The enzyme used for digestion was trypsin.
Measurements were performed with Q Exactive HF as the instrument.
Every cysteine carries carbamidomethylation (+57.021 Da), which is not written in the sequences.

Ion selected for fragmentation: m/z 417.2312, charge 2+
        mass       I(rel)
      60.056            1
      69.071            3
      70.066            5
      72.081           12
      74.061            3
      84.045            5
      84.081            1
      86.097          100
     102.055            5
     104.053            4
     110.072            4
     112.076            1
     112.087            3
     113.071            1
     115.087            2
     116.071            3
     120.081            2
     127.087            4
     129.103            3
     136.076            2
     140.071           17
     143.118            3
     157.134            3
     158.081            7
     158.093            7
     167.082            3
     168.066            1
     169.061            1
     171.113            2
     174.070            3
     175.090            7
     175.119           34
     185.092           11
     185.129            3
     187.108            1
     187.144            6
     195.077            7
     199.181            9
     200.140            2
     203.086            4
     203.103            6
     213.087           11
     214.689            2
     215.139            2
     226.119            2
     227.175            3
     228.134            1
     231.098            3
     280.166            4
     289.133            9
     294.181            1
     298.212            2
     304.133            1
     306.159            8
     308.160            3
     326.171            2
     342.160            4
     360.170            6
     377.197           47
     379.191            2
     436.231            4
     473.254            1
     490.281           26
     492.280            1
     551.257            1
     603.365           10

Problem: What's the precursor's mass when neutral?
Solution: By the relation M = (m/z − 1.00728) × 2, M is 832.448 Da.

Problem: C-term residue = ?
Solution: R, arginine.

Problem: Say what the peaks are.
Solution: 86.10 is imm(L/I), 377.20 is y3, 175.12 is y1, 490.28 is y4, 213.09 is b2-18, 603.37 is y5, 289.13 is y2-17, 199.18 is internal LI-28, 306.16 is y2, 158.09 is y1-17, 175.09 is internal AM-28, 187.14 is internal TL-28, 360.17 is y3-17, 203.10 is a2, 102.06 is a1, 84.05 is imm(E-18), 203.09 is internal AM, 104.05 is imm(M), 74.06 is imm(T), 231.10 is b2, 185.13 is internal IA, 157.13 is internal IA-28, 227.18 is internal LI, 112.09 is imm(R-17), 326.17 is b3-18, 215.14 is internal TL, 298.21 is internal LIA, 473.25 is y4-17

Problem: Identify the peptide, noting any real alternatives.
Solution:
1. ETLIAMR 98%

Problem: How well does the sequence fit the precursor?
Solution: Error in ppm: +0.2 (calculated m/z 417.2311).

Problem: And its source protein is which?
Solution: Peptide deformylase (def, P68826), residues 32 to 38; it is shared, with other genes numbering 2.

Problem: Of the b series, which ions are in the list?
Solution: b2.

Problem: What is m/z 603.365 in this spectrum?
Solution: For m/z 603.365, the assignment is y5: the last 5 residues (LIAMR), charge 1+.